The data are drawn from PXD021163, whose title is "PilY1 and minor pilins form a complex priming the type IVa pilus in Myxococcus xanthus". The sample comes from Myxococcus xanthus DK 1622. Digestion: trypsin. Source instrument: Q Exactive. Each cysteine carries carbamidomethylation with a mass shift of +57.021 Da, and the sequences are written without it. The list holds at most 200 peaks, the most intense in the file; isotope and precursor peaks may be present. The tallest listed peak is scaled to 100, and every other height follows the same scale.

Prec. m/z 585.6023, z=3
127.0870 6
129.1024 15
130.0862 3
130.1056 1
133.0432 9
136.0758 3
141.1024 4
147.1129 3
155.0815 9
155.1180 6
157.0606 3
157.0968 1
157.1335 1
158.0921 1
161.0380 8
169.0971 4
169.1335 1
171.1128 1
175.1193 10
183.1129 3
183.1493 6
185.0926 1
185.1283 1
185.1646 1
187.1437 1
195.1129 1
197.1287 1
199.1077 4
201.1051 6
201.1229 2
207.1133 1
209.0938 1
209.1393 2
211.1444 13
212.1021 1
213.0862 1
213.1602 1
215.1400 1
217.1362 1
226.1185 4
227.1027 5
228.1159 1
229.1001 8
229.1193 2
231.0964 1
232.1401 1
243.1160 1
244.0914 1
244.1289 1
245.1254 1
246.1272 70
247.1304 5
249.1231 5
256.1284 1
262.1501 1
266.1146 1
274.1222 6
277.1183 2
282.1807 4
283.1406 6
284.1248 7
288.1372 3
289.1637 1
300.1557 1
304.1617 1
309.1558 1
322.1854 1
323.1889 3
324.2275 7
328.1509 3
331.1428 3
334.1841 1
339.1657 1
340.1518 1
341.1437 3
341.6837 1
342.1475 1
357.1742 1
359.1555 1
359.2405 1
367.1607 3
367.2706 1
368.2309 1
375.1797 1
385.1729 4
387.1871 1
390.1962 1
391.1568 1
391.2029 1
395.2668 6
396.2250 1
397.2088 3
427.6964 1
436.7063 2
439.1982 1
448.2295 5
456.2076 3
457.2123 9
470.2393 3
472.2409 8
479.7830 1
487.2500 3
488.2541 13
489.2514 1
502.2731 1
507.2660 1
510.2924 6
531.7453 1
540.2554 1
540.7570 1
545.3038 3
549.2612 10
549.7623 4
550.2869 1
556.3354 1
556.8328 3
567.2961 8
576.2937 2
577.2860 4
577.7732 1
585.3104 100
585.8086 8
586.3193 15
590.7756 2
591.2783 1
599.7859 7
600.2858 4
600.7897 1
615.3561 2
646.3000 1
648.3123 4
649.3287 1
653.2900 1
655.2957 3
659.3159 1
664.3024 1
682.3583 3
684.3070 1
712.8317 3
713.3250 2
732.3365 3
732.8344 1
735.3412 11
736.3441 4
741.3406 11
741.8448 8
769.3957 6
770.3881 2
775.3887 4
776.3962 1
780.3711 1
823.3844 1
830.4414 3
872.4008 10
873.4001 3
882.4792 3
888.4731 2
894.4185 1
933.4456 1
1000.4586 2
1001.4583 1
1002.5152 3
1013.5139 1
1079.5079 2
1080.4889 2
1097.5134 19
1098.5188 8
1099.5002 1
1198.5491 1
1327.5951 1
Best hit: CIGPETPQHSAEWSR
Match probability: 99%
Precursor error: +0.5 ppm; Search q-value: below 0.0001; From protein: Glutathione S-transferase family protein (MXAN_4035, Q1D559); Residues: 32-46; Neutral mass: 1753.785 Da
Assignments: 127.0870 [internal GP-CO], 133.0432 [a1], 155.0815 [internal GP], 158.0921 [y1-NH3], 171.1128 [internal IG], 175.1193 [y1], 199.1077 [internal TP], 209.0938 [internal PE-H2O], 213.0862 [internal ET-H2O], 226.1185 [internal PQ], 227.1027 [internal PE], 231.0964 [internal ET], 245.1254 [y2-NH3], 246.1272 [a2], 247.1304 [a2 isotope], 262.1501 [y2], 266.1146 [internal GPE-H2O], 274.1222 [b2], 284.1248 [internal GPE], 328.1509 [internal PET], 331.1428 [b3], 385.1729 [internal GPET], 397.2088 [internal IGPE], 427.6964 [y7-H2O²⁺], 436.7063 [y7²⁺], 448.2295 [y3], 456.2076 [internal ETPQ], 540.2554 [y9-H2O²⁺], 540.7570 [y9-H2O²⁺ isotope], 549.2612 [y9²⁺], 549.7623 [y9²⁺ isotope], 590.7756 [y10-H2O²⁺], 591.2783 [y10-H2O²⁺ isotope], 599.7859 [y10²⁺], 600.2858 [y10²⁺ isotope], 600.7897 [y10²⁺ 2nd isotope], 648.3123 [y5], 655.2957 [y11-H2O²⁺], 664.3024 [y11²⁺], 712.8317 [y12²⁺], 732.3365 [y13-H2O²⁺], 732.8344 [y13-H2O²⁺ isotope], 735.3412 [y6], 736.3441 [y6 isotope], 741.3406 [y13²⁺], 741.8448 [y13²⁺ isotope], 872.4008 [y7], 873.4001 [y7 isotope], 1000.4586 [y8], 1001.4583 [y8 isotope], 1079.5079 [y9-H2O], 1080.4889 [y9-NH3], 1097.5134 [y9], 1098.5188 [y9 isotope], 1198.5491 [y10], 1327.5951 [y11]